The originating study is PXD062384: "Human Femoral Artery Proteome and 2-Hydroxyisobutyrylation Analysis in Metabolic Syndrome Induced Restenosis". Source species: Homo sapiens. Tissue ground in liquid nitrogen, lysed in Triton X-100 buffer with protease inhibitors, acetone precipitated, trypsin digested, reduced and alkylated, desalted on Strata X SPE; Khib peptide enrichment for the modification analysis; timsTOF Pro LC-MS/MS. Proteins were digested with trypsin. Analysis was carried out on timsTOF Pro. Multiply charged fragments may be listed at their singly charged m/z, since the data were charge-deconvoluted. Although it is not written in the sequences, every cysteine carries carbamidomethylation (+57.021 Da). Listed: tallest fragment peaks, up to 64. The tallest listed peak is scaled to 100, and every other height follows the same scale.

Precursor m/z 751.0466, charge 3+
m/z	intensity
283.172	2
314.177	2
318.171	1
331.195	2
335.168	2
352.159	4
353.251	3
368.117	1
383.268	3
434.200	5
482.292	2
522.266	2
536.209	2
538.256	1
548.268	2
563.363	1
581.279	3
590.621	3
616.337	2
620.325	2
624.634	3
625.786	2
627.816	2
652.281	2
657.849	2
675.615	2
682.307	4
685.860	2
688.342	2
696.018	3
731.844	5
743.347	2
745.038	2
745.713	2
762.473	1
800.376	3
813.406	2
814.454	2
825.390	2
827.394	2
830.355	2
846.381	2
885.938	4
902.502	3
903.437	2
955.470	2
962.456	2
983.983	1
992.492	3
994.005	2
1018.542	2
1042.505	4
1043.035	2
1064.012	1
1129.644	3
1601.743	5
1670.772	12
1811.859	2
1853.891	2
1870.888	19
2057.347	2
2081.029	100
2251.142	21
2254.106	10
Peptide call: GLPITVAHVDGQTHMLFGSDR
Assignment confidence: very strong
Molecular formula: C98H155N29O30S | Precursor error: -1.6 ppm | Backbone bonds with an ion: 11 of 20 | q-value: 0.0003 | Protein match: Glutathione S-transferase kappa 1 (GSTK1, Q9Y2Q3) | Residues: 182-202 | Protein's organism: Homo sapiens | Order not shown by the fragments: G1-L2, D10-T13, M15-F17, G18-R21
Labelled peaks: 434.200 y4 | 482.292 b5 | 563.363 b6-18 | 682.307 y12(2+) | 731.844 y13(2+) | 745.038 parent-18(3+) | 800.376 y14(2+) | 825.390 y7 | 962.456 y8 | 983.983 y18-17(2+) | 992.492 y18(2+) | 1670.772 y15 | 1870.888 y17 | 2081.029 y19 | 2251.142 parent